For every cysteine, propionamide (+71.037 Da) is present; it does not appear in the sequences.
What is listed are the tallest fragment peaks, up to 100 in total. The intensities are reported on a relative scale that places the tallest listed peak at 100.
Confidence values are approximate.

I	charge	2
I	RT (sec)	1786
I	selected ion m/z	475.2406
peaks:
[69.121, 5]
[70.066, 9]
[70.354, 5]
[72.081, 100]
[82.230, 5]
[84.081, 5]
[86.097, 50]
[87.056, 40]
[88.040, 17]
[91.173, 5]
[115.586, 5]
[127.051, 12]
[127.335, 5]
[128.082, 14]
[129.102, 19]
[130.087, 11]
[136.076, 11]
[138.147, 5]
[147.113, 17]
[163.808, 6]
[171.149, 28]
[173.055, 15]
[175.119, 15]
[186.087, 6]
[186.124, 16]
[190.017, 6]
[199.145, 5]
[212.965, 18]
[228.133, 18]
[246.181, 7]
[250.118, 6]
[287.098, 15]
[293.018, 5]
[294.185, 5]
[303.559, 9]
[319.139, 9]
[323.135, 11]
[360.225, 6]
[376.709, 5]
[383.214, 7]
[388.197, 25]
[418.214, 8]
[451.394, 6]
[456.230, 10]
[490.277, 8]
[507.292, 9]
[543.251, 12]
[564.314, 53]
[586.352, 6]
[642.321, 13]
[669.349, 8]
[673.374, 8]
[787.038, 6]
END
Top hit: GDNVGFNVK, probability 99%
PTMs: none; Elemental formula: C41H64N12O14; Calculated monoisotopic mass: 948.4665 Da; Precursor mass error: +0.2 ppm; Share of listed intensity explained: 44%; Bond coverage: 7 of 8; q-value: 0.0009; Observed mass: 948.467 Da; Cleavage: one end was not made by the enzyme; Order taken from the database: G1-D2
Peaks accounted for: y1 (147.113); y2 (246.181); y3 (360.225); y4 (507.292); y5 (564.314); b2 (173.055); b3 (287.098); y1-H2O (129.102); y1-NH3 (130.087); int(GFN) (319.139); imm(V) (72.081); imm(K-NH3) (84.081); imm(N) (87.056); imm(D) (88.040)

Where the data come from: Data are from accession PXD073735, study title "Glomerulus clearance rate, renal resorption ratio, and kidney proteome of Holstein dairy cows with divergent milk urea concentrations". Sample from Bos taurus. Experimental condition: strain: German Holstein; material: kidney cortex and medulla; medium: total mixed ration, 15% crude protein. Enzymatic digestion was performed using trypsin. Acquisition instrument: Q Exactive HF.